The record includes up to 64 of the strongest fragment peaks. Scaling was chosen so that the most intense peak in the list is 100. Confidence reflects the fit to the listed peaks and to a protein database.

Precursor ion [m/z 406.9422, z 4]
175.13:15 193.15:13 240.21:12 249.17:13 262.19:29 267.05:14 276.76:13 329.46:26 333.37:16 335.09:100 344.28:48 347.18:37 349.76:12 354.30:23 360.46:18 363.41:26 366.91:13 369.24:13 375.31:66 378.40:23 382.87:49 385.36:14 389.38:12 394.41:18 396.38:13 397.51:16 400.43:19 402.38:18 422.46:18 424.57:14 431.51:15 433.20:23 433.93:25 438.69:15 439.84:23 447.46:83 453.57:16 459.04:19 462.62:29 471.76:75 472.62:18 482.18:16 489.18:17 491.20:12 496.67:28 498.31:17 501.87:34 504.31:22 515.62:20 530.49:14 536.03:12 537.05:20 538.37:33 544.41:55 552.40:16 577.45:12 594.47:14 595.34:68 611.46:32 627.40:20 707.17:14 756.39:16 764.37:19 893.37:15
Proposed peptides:
1) HEERPDEHGYISR (secure, 99%)
Modifications: none
Monoisotopic mass: 1623.7390 Da
Precursor mass error: +0.4 ppm
Share of listed intensity explained: 36%
Bonds covered: 10 of 12
Protein: Heat shock protein beta-6 (HSPB6, A0A6J0VBQ9)
Position in protein: 103-115
Neutral mass: 1623.740 Da
Labelled peaks: 447.46 -> b7++, 595.34 -> y5, 375.31 -> y3, 544.41 -> b9++, 382.87 -> b6++, 344.28 -> b8+++, 538.37 -> y4, 262.19 -> y2, 764.37 -> b6, 552.40 -> b4, 175.13 -> y1, 431.51 -> y7++, 893.37 -> b7, 267.05 -> b2, 249.17 -> b2-H2O, 396.38 -> b3, 276.76 -> b4++, 366.91 -> y6++

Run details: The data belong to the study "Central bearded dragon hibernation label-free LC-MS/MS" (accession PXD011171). The sample derives from Pogona vitticeps. Tissue homogenized in RIPA buffer with protease inhibitors, trypsin digestion, nanoLC C18 60 min gradient, Orbitrap Fusion Lumos positive DDA, HCD with ion-trap MS2, label-free quantification, Mascot search. Cleaved with trypsin. Which instrument? Orbitrap Fusion Lumos. Fragment masses are of low resolution, good to about 0.5 m/z.